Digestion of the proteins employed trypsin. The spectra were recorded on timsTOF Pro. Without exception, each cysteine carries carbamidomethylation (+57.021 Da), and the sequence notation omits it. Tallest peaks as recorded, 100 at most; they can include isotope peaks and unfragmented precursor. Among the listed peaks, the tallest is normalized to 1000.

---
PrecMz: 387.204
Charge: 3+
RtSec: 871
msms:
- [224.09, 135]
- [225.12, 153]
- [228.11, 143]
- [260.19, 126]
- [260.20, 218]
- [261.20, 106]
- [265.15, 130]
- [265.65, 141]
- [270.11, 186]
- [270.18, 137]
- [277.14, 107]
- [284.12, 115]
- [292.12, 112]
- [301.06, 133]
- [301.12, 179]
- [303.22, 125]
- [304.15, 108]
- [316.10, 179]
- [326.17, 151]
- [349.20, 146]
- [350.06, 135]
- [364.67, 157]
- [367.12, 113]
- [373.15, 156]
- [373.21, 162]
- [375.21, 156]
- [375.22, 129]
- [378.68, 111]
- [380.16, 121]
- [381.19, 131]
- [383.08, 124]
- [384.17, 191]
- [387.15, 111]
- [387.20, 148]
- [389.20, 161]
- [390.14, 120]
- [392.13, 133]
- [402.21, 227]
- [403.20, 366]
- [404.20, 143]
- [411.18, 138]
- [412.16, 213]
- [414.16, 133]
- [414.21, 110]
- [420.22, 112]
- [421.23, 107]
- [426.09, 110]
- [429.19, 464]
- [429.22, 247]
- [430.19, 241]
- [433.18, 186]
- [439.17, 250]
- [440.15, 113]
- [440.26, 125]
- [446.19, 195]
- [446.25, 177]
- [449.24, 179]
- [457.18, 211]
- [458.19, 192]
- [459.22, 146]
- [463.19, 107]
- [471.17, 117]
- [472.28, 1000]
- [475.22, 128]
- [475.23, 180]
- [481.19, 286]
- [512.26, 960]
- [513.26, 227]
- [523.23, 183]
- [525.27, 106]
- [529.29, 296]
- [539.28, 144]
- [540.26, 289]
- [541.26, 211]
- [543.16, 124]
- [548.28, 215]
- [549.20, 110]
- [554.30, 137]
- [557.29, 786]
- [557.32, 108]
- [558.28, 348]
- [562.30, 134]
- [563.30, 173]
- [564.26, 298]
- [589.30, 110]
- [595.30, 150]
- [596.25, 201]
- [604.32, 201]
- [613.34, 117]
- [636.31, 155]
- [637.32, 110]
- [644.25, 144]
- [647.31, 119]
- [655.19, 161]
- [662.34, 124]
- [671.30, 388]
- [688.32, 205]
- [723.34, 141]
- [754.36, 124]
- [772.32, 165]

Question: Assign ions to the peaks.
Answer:
260.20 → y2 +LK
375.22 → y3 +D
472.28 → y4 +P
420.22 → b3 +KQY
557.29 → b4 +H
688.32 → b5 +M
402.21 → b3-18
403.20 → b3-17
539.28 → b4-18
540.26 → b4-17
671.30 → b5-17
529.29 → a4
387.20 → parent^3
481.19 → int. HMPD
404.20 → b3-17 M+1
541.26 → b4-17 M+1

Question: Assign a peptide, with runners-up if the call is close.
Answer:
1) KQYHMPDLK (0.90)

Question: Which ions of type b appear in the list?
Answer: b3, b4 and b5.